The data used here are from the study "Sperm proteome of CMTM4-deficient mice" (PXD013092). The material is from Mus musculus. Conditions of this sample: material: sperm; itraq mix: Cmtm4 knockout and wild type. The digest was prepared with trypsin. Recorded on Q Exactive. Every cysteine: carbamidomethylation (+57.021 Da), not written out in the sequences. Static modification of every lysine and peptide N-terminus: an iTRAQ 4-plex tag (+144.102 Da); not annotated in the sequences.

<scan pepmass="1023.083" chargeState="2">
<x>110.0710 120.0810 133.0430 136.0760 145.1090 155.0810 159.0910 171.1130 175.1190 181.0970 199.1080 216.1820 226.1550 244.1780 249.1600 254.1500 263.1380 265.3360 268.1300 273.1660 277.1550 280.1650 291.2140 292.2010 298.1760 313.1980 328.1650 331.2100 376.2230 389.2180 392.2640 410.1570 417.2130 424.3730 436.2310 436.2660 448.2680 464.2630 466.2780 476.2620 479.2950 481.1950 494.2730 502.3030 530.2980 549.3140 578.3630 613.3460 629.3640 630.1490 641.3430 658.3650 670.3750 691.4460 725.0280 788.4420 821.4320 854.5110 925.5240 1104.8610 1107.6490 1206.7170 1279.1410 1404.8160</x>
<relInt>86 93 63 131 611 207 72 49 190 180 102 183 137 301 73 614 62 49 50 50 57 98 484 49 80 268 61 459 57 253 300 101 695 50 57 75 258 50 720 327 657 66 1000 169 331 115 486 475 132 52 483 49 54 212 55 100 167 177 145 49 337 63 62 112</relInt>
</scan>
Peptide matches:
- VSYFPTVPGVYIVSTK | confident, 99%
Modifications: only the fixed ones
Share of listed intensity explained: 81%
Backbone bonds with an ion: 12 of 15
Protein: Filamin-B (Flnb, Q80X90)
Protein's organism: Mus musculus
Fragment matches:
m/z 291.2140: y1
m/z 392.2640: y2
m/z 479.2950: y3
m/z 578.3630: y4
m/z 691.4460: y5
m/z 854.5110: y6
m/z 1107.6490: y9
m/z 1206.7170: y10
m/z 1404.8160: y12
m/z 244.1780: b1
m/z 331.2100: b2
m/z 494.2730: b3
m/z 641.3430: b4
m/z 313.1980: b2-H2O
m/z 476.2620: b3-H2O
m/z 821.4320: b6-H2O
m/z 216.1820: a1
m/z 466.2780: a3
m/z 613.3460: a4
m/z 155.0810: int. PG
m/z 171.1130: int. PT-CO
m/z 181.0970: int. PT-H2O
m/z 199.1080: int. PT
m/z 249.1600: int. YI-CO
m/z 254.1500: int. VPG
m/z 263.1380: int. VY
m/z 277.1550: int. YI
m/z 280.1650: int. PTV-H2O
m/z 298.1760: int. PTV
m/z 376.2230: int. VYI
m/z 417.2130: int. PGVY
m/z 530.2980: int. PGVYI
m/z 629.3640: int. PGVYIV
m/z 120.0810: immonium F
m/z 136.0760: immonium Y
m/z 145.1090: whole tag